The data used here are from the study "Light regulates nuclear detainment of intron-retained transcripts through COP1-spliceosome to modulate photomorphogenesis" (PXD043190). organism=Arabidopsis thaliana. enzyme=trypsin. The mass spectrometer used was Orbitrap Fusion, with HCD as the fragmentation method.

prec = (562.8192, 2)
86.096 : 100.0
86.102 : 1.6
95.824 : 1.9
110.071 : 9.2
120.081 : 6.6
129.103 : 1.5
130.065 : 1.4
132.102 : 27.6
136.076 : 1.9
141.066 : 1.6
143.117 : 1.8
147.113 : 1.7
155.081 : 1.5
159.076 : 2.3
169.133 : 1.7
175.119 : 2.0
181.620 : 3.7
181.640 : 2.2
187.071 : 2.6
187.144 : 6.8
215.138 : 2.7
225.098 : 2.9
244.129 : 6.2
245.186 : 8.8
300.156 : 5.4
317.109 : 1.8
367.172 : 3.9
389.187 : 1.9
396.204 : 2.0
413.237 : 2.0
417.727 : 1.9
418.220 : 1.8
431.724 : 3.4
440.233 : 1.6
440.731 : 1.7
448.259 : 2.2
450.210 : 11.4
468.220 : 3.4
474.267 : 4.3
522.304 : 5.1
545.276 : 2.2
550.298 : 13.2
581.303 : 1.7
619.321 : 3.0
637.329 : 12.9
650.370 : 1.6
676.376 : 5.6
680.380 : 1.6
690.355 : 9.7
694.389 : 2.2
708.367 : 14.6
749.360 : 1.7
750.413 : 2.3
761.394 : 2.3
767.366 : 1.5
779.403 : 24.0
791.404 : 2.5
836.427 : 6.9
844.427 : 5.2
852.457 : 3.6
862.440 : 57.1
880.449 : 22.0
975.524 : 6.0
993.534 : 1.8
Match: ADLIHSAATIL (0.99)
PTMs: none
Formula: C50H85N13O16
Theoretical neutral mass: 1123.6237 Da
Mass error: +0.1 ppm
Bonds covered: 9 of 10
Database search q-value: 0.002
Neutral mass: 1123.624 Da
Termini: one end was not made by the enzyme
Order not shown by the fragments: A1-D2
Fragment annotation: 86.096 (imm(L/I)) | 110.071 (imm(H)) | 132.102 (y1) | 159.076 (a2) | 187.071 (b2) | 187.144 (internal TI-CO) | 215.138 (internal TI) | 225.098 (internal HS) | 244.129 (internal AAT) | 245.186 (y2) | 300.156 (b3) | 367.172 (internal HSAA) | 413.237 (b4) | 431.724 (b9-H2O++) | 440.731 (b9++) | 522.304 (a5) | 550.298 (b5) | 619.321 (b6-H2O) | 637.329 (b6) | 690.355 (b7-H2O) | 694.389 (y7-H2O) | 708.367 (b7) | 761.394 (b8-H2O) | 779.403 (b8) | 852.457 (a9) | 862.440 (b9-H2O) | 880.449 (b9) | 975.524 (b10-H2O) | 993.534 (b10)